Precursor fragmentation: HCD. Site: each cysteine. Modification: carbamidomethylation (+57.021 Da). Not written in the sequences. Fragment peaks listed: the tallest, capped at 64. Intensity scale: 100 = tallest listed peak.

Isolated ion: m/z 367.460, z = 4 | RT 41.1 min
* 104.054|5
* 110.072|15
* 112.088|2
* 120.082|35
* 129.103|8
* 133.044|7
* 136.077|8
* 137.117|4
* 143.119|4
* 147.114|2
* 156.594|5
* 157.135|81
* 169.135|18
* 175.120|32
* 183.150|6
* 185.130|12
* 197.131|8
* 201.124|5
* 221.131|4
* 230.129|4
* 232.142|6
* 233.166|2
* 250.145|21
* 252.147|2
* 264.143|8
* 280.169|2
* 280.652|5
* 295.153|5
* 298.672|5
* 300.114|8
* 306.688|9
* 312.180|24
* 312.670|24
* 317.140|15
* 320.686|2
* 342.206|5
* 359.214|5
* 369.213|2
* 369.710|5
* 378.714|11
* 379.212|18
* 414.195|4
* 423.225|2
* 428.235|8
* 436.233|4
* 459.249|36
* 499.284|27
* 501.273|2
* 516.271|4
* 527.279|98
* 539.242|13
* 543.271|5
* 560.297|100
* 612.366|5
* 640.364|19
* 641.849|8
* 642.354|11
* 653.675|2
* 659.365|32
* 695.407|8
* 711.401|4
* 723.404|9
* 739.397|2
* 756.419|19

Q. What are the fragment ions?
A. y1 at 175.120; y2 at 312.180; y2++ at 156.594; y3 at 459.249; y3++ at 230.129; y4 at 560.297; y4++ at 280.652; y5 at 659.365; y6 at 756.419; y6++ at 378.714; y10++ at 641.849; y10+++ at 428.235; b2 at 185.130; b6 at 711.401; y2-NH3 at 295.153; y4-NH3 at 543.271; y6-NH3 at 739.397; y6-H2O++ at 369.710; a2 at 157.135; internal PV-CO at 169.135; internal PV at 197.131; internal VT at 201.124; internal CR at 317.140; internal CRP at 414.195; internal ICRP at 527.279; H immonium at 110.072; R-NH3 immonium at 112.088; F immonium at 120.082; C(cam) immonium at 133.044; y10++ isotope at 642.354

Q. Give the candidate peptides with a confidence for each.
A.
  AICRPLPVTFHR 99%

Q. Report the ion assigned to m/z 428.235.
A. Identity of m/z 428.235: y10+++ - the last 10 residues (CRPLPVTFHR), charge 3+.

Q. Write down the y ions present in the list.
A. y1, y2, y3, y4, y5, y6 and y10.